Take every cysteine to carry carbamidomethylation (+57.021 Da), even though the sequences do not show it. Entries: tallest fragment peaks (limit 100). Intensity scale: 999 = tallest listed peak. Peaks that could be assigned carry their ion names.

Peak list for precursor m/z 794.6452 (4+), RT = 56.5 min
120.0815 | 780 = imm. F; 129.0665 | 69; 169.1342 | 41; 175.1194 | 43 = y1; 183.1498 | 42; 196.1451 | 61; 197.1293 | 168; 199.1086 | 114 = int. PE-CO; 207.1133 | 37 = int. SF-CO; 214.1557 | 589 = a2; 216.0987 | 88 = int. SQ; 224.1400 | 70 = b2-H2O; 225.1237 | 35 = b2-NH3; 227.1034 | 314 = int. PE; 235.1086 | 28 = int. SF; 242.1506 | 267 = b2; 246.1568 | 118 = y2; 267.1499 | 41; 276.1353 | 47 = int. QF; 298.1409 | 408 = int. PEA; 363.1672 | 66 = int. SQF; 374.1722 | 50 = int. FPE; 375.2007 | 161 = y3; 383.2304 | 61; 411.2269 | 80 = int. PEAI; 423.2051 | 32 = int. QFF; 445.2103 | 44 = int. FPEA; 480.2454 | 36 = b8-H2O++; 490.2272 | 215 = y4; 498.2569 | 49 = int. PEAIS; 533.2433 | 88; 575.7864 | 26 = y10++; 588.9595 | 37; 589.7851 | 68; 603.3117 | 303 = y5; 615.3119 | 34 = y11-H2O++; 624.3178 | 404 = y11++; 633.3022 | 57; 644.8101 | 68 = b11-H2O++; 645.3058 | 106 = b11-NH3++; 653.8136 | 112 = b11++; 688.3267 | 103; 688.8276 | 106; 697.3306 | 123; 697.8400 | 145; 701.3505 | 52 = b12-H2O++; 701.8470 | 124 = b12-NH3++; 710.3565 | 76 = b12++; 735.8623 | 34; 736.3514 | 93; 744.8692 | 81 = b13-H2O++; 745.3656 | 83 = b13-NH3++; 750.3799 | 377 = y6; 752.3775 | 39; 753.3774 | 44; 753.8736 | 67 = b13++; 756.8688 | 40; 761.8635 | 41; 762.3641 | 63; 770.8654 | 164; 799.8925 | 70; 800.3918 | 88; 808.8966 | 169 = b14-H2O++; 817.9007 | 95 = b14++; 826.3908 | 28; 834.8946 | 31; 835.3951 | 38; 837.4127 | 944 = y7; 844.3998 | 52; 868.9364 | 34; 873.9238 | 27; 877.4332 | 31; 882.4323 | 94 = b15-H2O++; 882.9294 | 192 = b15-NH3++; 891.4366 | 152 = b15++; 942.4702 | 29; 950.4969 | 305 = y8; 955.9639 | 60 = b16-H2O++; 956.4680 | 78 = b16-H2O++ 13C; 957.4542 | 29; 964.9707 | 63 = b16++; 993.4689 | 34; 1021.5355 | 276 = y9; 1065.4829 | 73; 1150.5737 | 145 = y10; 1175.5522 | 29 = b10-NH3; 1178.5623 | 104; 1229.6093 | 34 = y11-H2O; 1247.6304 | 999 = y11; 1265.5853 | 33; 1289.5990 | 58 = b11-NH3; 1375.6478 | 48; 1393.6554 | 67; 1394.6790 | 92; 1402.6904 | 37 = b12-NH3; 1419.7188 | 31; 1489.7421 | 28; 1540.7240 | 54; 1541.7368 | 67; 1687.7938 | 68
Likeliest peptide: QIPISDHWSQNLSQFFPEAISFIDEAR, 0.99
Monoisotopic mass: 3174.5411 Da
Precursor error: +3.3 ppm

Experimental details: Material from Homo sapiens was analysed. The enzyme used for digestion was trypsin. The technique used to fragment the peptides was HCD.